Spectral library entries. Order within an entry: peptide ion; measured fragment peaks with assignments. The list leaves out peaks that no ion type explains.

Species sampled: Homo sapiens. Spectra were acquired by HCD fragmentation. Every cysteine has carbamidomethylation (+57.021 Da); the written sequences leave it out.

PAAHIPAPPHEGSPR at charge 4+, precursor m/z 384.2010
110.072 30 immonium H
141.102 17 a2
169.097 20 b2
175.119 2 y1
181.108 6 internal AH-CO
189.100 6 b4++
195.113 2 internal PP
209.103 2 internal AH
223.155 2 internal HI-CO
235.119 4 internal PH
236.637 1 b5-H2O++
240.134 4 b3
251.150 3 internal HI
255.144 1 y2-NH3
266.150 1 internal PAP
272.171 2 y2
280.140 3 internal AAH
329.687 3 b7++
341.666 20 y6++
348.845 10 y10+++
349.198 20 a4
359.182 1 b4-H2O
363.202 1 internal PAPP
377.192 60 b4
378.213 2 b8++
390.193 15 y7++
416.224 13 y4
429.713 3 y8-H2O++
438.719 100 y8++
462.280 4 a5
474.237 7 y9++
490.277 8 b5
522.764 11 y10++
527.257 1 y5-H2O
545.267 14 y5
658.366 3 b7
682.326 9 y6
779.378 19 y7
876.431 13 y8
947.467 3 y9
Confidence: strong, 90%

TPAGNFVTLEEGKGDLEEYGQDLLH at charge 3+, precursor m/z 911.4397
110.071 34 immonium H
120.081 11 immonium F
136.076 25 immonium Y
141.102 8 internal PA-CO
156.076 100 y1
169.097 8 internal PA
171.113 24 a2
186.124 10 internal GK
199.107 30 b2
201.123 6 internal VT
215.138 5 internal TL
226.118 7 internal PAG
243.134 6 internal LE
252.134 6 b3-H2O
269.160 21 y2
270.143 13 b3
301.114 8 internal GQD
340.159 6 internal PAGN
382.244 6 y3
424.181 5 b5-NH3
441.210 7 b5
560.282 5 a6
571.252 5 b6-NH3
588.280 7 b6
670.323 6 b7-NH3
682.350 10 y6
687.347 8 b7
845.417 9 y7
974.456 8 y8
1023.492 7 y18++
1023.988 12 y18++ 13C
1103.488 8 y9
1216.575 5 b12
1217.585 6 b12 13C
1232.593 8 b23++
1388.630 10 y12
Confidence: very strong, 99%

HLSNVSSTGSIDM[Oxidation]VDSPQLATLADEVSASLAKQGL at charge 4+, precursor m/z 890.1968
132.102 42 y1
159.076 10 internal TG
187.072 9 internal AD
189.123 38 y2
200.140 27 internal AK
223.155 10 a2
226.118 44 internal PQ
245.077 24 internal DE
251.150 28 b2
263.070 33 internal DM[Oxidation]
299.170 38 y3-H2O
300.156 21 y3-NH3
317.182 34 y3
339.202 20 internal PQL
404.700 10 b8-H2O++
410.239 23 internal PQLA
433.211 9 b9-H2O++
445.276 100 y4
476.728 20 b10-H2O++
485.735 9 b10++
516.314 70 y5
533.269 20 b11-H2O++
551.293 69 b5
620.310 9 b6-H2O
629.396 25 y6
638.325 34 b6
664.301 10 b13-H2O++
673.305 20 b13++
707.344 18 b7-H2O
716.430 40 y7
725.355 25 b7
787.472 33 y8
808.397 26 b8-H2O
826.399 27 b8
874.500 65 y9
883.420 23 b9
927.415 9 b18-H2O++
952.446 43 b10-H2O
970.459 40 b10
973.556 18 y10
1019.984 9 b20-NH3++
1028.488 10 b20++
1065.532 9 b11-H2O
1083.546 42 b11
1198.560 26 b12
1217.624 19 y12
1288.670 29 y13
1345.608 10 b13
1444.655 9 b14
Confidence: very strong, 99%

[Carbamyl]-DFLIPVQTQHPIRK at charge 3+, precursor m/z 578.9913
101.072 2 immonium Q
110.071 2 immonium H
120.081 100 immonium F
129.102 5 y1-H2O
130.086 4 y1-NH3
147.113 8 y1
159.040 3 b1
169.134 12 internal PV-CO
197.128 7 internal PV
233.165 2 internal FL-CO
261.160 3 internal FL
278.112 4 a2
288.098 2 b2-H2O
303.214 3 y2
306.109 54 b2
325.187 7 internal PVQ
391.198 6 a3
419.192 24 b3
426.235 2 internal PVQT
513.351 17 y4
532.280 3 b4
554.295 3 internal PVQTQ
602.352 6 y10++
650.410 9 y5
691.355 6 internal PVQTQH
778.470 3 y6
879.519 9 y7
1007.575 13 y8
1106.648 2 y9
1203.708 2 y10
Confidence: very strong, 99%